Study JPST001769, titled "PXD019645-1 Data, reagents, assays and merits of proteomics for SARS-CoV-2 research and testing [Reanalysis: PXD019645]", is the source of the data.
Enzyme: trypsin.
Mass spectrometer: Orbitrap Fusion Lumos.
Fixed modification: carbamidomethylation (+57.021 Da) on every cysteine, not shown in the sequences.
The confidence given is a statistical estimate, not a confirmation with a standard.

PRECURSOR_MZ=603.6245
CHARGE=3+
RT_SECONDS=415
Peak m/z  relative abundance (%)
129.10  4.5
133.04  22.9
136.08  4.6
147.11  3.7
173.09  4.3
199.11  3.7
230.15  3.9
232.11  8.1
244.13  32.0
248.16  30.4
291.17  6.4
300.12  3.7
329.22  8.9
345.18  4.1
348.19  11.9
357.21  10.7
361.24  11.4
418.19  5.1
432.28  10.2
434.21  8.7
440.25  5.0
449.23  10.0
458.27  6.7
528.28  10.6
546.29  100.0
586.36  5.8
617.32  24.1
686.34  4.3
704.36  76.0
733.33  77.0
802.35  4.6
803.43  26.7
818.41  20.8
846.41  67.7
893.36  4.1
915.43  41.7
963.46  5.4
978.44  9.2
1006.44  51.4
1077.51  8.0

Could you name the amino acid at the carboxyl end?
Lysine (K).

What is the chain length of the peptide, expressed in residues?
Residues: 18.

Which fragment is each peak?
147.11,y1 +K
291.17,y3 +SG
348.19,y4 +G
449.23,y5 +T
546.29,y6 +P
617.32,y7 +A
704.36,y8 +S
803.43,y9 +V
963.46,y10 +C
434.21,b4
733.33,b7 +PSD
846.41,b8 +L
1006.44,b9 +C
129.10,y1-H2O
528.28,y6-H2O
686.34,y8-H2O
818.41,a8
978.44,a9
199.11,int. PT
300.12,int. PSD
133.04,immonium C(cam)
136.08,immonium Y

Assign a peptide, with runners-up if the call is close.
GGYRPSDLCVSAPTGSGK (almost certain, 99%)

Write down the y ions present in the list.
y1, y3, y4, y5, y6, y7, y8, y9 and y10.

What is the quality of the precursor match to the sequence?
The error is -0.3 ppm, given a calculated m/z of 603.6247.

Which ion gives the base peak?
The ion observed at m/z 546.29 is y6. It represents the last 6 residues (PTGSGK), charge 1+.